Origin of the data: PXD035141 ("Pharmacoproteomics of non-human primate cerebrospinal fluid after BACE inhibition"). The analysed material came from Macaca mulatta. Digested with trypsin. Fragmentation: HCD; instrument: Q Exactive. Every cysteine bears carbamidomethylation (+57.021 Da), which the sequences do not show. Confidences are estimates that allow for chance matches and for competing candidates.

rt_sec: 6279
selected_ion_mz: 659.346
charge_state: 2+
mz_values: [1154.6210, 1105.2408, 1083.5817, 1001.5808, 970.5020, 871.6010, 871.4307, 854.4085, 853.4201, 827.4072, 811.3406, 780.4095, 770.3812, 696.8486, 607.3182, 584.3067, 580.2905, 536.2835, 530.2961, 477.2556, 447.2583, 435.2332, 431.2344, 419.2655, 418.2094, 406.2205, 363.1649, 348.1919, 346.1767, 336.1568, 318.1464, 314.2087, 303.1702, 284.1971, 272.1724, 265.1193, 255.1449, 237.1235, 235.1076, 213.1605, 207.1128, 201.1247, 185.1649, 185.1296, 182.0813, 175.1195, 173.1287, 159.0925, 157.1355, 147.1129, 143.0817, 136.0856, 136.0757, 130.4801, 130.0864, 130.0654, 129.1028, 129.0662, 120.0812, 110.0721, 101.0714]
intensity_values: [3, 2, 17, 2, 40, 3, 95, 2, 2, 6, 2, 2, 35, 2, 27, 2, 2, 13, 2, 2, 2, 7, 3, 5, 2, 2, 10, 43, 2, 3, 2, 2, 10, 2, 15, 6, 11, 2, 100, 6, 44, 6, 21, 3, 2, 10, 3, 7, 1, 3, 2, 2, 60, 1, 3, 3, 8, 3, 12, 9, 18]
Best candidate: YALVTYATYPR
How sure: very strong
Also possible: none in contention
Calculated mass: 1316.6765 Da; Explained intensity: 82%; Bond coverage: 10 of 10; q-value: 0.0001; Precursor neutral mass: 1316.677 Da; Stretches of unproven order: none
Ions assigned:
175.1195: y1
272.1724: y2
435.2332: y3
536.2835: y4
607.3182: y5
770.3812: y6
871.4307: y7
970.5020: y8
1083.5817: y9
1154.6210: y10
235.1076: b2
348.1919: b3
447.2583: b4
255.1449: y2-NH3
418.2094: y3-NH3
853.4201: y7-H2O
854.4085: y7-NH3
530.2961: b5-H2O
207.1128: a2
419.2655: a4
173.1287: internal-VT-CO
185.1296: internal-AL
185.1649: internal-LV-CO
201.1247: internal-VT
213.1605: internal-LV
237.1235: internal-TY-CO
265.1193: internal-TY
284.1971: internal-ALV
314.2087: internal-LVT
318.1464: internal-TYA-H2O
336.1568: internal-TYA
136.0757: Imm-Y